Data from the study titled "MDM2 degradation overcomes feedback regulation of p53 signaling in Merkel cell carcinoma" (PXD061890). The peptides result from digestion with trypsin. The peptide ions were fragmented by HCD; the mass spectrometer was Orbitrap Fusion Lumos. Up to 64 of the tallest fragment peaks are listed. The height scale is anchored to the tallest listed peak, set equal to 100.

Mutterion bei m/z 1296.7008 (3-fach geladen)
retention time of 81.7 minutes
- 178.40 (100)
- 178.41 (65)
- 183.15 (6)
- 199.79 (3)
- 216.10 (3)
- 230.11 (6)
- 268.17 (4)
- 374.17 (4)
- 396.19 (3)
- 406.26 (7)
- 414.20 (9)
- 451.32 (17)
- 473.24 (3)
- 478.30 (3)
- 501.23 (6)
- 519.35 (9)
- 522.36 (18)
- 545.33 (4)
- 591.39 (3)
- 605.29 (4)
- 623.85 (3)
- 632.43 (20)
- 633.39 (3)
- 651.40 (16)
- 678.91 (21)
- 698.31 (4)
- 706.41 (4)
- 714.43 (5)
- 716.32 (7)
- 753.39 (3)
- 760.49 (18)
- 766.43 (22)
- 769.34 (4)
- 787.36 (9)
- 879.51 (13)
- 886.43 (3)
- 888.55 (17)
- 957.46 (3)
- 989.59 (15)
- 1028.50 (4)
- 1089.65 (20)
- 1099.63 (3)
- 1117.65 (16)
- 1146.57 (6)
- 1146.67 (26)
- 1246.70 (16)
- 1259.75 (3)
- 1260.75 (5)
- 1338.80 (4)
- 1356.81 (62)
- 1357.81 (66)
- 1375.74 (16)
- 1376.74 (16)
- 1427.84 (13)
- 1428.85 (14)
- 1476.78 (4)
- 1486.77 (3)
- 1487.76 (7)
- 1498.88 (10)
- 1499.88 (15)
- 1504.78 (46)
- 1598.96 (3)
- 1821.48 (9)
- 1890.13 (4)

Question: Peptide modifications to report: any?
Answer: Reportable modification: yes; a TMTpro tag on the N-terminus and a TMTpro tag on K31.

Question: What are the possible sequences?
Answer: [TMTpro]-TLLQQTQEEEPSTQSSQAVAAPLGPLLDEAK[TMTpro]
Confidence in the match: 99%

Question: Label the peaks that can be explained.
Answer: {"int QS": 216.10, "int QT": 230.11, "int PLG": 268.17, "int SSQA": 374.17, "b(1)": 406.26, "int PSTQ": 414.20, "y(1)": 451.32, "int PLGPL": 478.30, "int PSTQS": 501.23, "b(2)": 519.35, "y(2)": 522.36, "y(7) 2+": 545.33, "int PLGPLL": 591.39, "b(3)": 632.43, "y(3)-H2O": 633.39, "y(3)": 651.40, "y(10) 2+": 678.91, "y(11) 2+": 714.43, "b(4)": 760.49, "y(4)": 766.43, "y(5)": 879.51, "b(5)": 888.55, "b(6)": 989.59, "y(7)": 1089.65, "b(7)-H2O": 1099.63, "b(7)": 1117.65, "y(8)": 1146.67, "b(8)": 1246.70, "y(9)": 1259.75, "y(10)-H2O": 1338.80, "y(10)": 1356.81, "y(10) isotope": 1357.81, "b(9)": 1375.74, "b(9) isotope": 1376.74, "y(11)": 1427.84, "y(11) isotope": 1428.85, "a(10)": 1476.78, "b(10)-H2O": 1486.77, "b(10)-NH3": 1487.76, "y(12)": 1498.88, "y(12) isotope": 1499.88, "b(10)": 1504.78}